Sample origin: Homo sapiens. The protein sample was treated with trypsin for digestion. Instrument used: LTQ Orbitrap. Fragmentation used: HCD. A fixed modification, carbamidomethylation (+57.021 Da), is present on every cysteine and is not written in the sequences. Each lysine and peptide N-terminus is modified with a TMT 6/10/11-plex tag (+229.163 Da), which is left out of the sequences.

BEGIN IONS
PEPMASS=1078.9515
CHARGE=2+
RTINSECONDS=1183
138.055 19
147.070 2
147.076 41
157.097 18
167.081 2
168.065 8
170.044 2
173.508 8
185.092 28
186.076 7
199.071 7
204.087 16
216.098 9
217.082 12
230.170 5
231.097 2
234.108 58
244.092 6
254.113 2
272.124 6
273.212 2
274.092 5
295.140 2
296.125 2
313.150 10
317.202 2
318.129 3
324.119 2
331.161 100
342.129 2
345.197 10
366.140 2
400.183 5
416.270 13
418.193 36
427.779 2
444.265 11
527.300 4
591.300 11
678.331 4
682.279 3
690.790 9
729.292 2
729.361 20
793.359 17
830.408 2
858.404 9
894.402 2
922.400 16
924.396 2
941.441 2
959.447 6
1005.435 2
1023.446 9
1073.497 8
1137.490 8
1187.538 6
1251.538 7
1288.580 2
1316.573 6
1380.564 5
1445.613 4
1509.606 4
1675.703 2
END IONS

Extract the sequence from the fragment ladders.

Taking the precursor at m/z 1078.9515 with its charge of 2+, we get a neutral mass of 2155.888 Da.

y ladder, starting at 19.018 for water plus a proton, read from the C-terminus:
y1 147.076: +128.058 = Q
y2 234.108: +87.032 = S
y3 331.161: +97.053 = P
y4 418.193: +87.032 = S
Interval from the last y ion to the full peptide (MH+): 1738.70 = unidentified residues

b series read N-terminus first; origin at a proton (1.007):
b1 345.197: +344.190 = D with the terminal +229.16
b2 444.265: +99.068 = V
b3 591.300: +147.035 = M(+15.99)
b4 678.331: +87.031 = S
b5 793.359: +115.028 = D
b6 922.400: +129.041 = E
b7 1023.446: +101.046 = T
b8 1137.490: +114.044 = N
b9 1251.538: +114.048 = N
b10 1380.564: +129.026 = E
b11 1509.606: +129.042 = E

From b 1509.606, y 418.193 and the neutral mass: 230.10 = tentatively E + T, or M + V, order unknown

These singly charged ions give only part of the sequence: DVM[+15.9949]SDETNNEE(230.10 Da)SPSQ.

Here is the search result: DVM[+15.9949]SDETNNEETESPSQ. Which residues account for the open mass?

- TE: calculated 230.090, observed 230.10
The whole peptide comes to 2155.890 Da, against 2155.888 measured.

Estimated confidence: 99%
Peaks accounted for: y_1 at 147.08, internal-SP-28 at 157.10, internal-SP-18 at 167.08, internal-SP at 185.09, y_2-18 at 216.10, y_2-17 at 217.08, cleaved tag at 230.17, internal-ET at 231.10, y_2 at 234.11, internal-NE at 244.09, internal-SPS-18 at 254.11, internal-SPS at 272.12, y_3-18 at 313.15, a_1 at 317.20, internal-TES at 318.13, y_3 at 331.16, b_1 at 345.20, y_4-18 at 400.18, a_2 at 416.27, y_4 at 418.19, b_2 at 444.27, b_3-64 at 527.30, b_3 at 591.30, b_4 at 678.33, b_5-64 at 729.36, b_5 at 793.36, b_6-64 at 858.40, a_6 at 894.40, b_6 at 922.40, b_7-64 at 959.45, b_7-18 at 1005.44, b_7 at 1023.45, b_8-64 at 1073.50, b_8 at 1137.49, b_9-64 at 1187.54, b_9 at 1251.54, b_10-64 at 1316.57, b_10 at 1380.56, b_11-64 at 1445.61, b_11 at 1509.61, b_13-64 at 1675.70